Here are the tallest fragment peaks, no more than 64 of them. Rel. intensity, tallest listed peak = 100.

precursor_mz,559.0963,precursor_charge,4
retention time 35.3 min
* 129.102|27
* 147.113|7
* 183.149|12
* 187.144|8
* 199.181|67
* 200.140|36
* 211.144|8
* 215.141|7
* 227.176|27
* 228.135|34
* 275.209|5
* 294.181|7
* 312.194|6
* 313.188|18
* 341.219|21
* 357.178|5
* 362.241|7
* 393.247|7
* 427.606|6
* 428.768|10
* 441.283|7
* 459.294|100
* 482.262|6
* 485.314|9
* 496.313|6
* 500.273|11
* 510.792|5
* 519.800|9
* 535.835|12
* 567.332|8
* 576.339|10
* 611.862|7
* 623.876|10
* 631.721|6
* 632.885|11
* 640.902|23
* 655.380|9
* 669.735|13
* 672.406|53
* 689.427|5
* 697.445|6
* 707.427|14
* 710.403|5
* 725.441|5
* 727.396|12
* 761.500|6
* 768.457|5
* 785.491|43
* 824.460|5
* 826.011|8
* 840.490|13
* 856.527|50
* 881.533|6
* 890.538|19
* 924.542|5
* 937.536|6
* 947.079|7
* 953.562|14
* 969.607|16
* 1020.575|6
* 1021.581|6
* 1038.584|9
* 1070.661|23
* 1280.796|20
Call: ILNIEEKLPITLALNVPSKK
Confidence: very high, 99%
Mods: none
Chemical formula: C103H181N25O29
Explained intensity: 89%
Cleavages seen: 17 of 19
Observed mass: 2232.356 Da
Order not shown by the fragments: P9-I10, N15-V16
Fragment matches:
147.113  y1
275.209  y2
362.241  y3
459.294  y4
672.406  y6
785.491  y7
393.247  y7^2+
856.527  y8
428.768  y8^2+
969.607  y9
485.314  y9^2+
1070.661  y10
535.835  y10^2+
1280.796  y12
640.902  y12^2+
427.606  y12^3+
697.445  y13^2+
761.500  y14^2+
826.011  y15^2+
890.538  y16^2+
947.079  y17^2+
631.721  y17^3+
669.735  y18^3+
707.427  y19^3+
227.176  b2
341.219  b3
840.490  b7
953.562  b8
632.885  b11^2+
689.427  b12^2+
129.102  y1-18
441.283  y4-18
655.380  y6-17
768.457  y7-17
881.533  y16-18^2+
623.876  b11-18^2+
199.181  a2
183.149  int LP-28
187.144  int IT-28
200.140  int LN-28
211.144  int LP
215.141  int IT
228.135  int LN
294.181  int PIT-18
312.194  int PIT
313.188  int PSK
357.178  int NIE
496.313  int PITLA
500.273  int IEEK

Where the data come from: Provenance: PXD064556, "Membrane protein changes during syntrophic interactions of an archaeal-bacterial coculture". Species listed for the study: Nitratidesulfovibrio vulgaris str. Hildenborough and Methanococcus maripaludis S2. Recorded for this sample: treatment: monoculture; material: whole cells; medium: CCMA medium, anaerobic, 37 °C; time: stationary phase. Enzyme used for proteolysis: trypsin. Acquired on Orbitrap Exploris 480 with HCD.